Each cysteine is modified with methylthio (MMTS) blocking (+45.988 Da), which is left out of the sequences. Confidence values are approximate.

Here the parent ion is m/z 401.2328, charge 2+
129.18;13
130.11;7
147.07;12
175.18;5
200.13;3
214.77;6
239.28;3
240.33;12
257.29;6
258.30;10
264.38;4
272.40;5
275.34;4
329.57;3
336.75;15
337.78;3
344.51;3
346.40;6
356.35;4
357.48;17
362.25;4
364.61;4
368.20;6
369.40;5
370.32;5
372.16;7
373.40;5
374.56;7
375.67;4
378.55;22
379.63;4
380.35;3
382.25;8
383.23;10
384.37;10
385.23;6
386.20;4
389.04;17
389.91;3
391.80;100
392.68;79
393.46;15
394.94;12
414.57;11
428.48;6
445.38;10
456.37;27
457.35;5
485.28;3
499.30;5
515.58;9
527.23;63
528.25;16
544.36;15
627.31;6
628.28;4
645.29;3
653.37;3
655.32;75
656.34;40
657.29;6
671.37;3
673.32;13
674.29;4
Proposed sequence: RAEVAQK [95%]
Molecular formula: C33H60N12O11 | Calculated mass: 800.4505 Da | Error: +0.7 ppm | Cleavages seen: 5 of 6 | Protein's organism: Bemisia tabaci | Measured neutral mass: 800.451 Da | Residues whose order the peaks leave open: A2-E3
Assignments:
129.18;13 (a1 or y1-H2O)
130.11;7 (n/a)
147.07;12 (y1)
175.18;5 (n/a)
200.13;3 (a2)
214.77;6 (n/a)
239.28;3 (n/a)
240.33;12 (n/a)
257.29;6 (n/a)
258.30;10 (n/a)
264.38;4 (n/a)
272.40;5 (n/a)
275.34;4 (y2)
329.57;3 (n/a)
336.75;15 (n/a)
337.78;3 (n/a)
344.51;3 (n/a)
346.40;6 (y3)
356.35;4 (n/a)
357.48;17 (n/a)
362.25;4 (n/a)
364.61;4 (n/a)
368.20;6 (n/a)
369.40;5 (n/a)
370.32;5 (n/a)
372.16;7 (n/a)
373.40;5 (n/a)
374.56;7 (n/a)
375.67;4 (n/a)
378.55;22 (n/a)
379.63;4 (n/a)
380.35;3 (n/a)
382.25;8 (n/a)
383.23;10 (n/a)
384.37;10 (n/a)
385.23;6 (n/a)
386.20;4 (n/a)
389.04;17 (n/a)
389.91;3 (n/a)
391.80;100 (precursor-H2O 2+)
392.68;79 (n/a)
393.46;15 (n/a)
394.94;12 (n/a)
414.57;11 (n/a)
428.48;6 (n/a)
445.38;10 (y4)
456.37;27 (b4)
457.35;5 (b4 13C)
485.28;3 (n/a)
499.30;5 (n/a)
515.58;9 (n/a)
527.23;63 (b5)
528.25;16 (b5 13C)
544.36;15 (n/a)
627.31;6 (n/a)
628.28;4 (n/a)
645.29;3 (y6)
653.37;3 (n/a)
655.32;75 (b6)
656.34;40 (b6 13C)
657.29;6 (n/a)
671.37;3 (n/a)
673.32;13 (n/a)
674.29;4 (n/a)

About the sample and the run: The biological source of the sample is Bemisia tabaci. Conditions of this sample: material: whole adult insects; medium: cotton seedlings. The digestion used trypsin. Spectra from LTQ Orbitrap Velos. Fragment tolerance: 0.5 m/z.